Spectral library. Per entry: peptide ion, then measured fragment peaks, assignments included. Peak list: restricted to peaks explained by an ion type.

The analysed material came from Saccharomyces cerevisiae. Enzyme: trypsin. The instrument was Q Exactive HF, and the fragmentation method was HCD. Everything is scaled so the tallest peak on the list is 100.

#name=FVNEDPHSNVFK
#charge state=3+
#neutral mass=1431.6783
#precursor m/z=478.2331
1. 102.055 5 imm(E)
2. 110.072 16 imm(H)
3. 120.081 100 imm(F)
4. 129.102 25 y_1-H2O
5. 130.086 13 y_1-NH3
6. 147.113 21 y_1
7. 197.128 5 y_3++
8. 219.149 30 a_2
9. 247.144 5 b_2
10. 294.182 7 y_2
11. 359.119 6 int(NED)
12. 366.195 9 y_6++
13. 414.722 14 y_7++
14. 535.260 7 int(PHSNV)
15. 594.326 8 y_5
16. 731.383 6 y_6
17. 828.436 11 y_7
END
Match confidence: very high

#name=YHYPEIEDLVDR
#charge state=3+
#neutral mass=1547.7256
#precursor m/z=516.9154
1. 102.055 42 imm(E)
2. 110.072 40 imm(H)
3. 136.076 37 imm(Y)
4. 175.119 81 y_1
5. 273.121 10 y_2-NH3
6. 290.146 32 y_2
7. 301.130 76 b_2
8. 389.214 75 y_3
9. 390.166 15 int(YPE)
10. 464.193 100 b_3
11. 502.298 48 y_4
12. 617.325 80 y_5
13. 690.287 44 b_5
14. 728.357 21 y_6-H2O
15. 746.366 36 y_6
16. 803.374 15 b_6
END
Match confidence: very high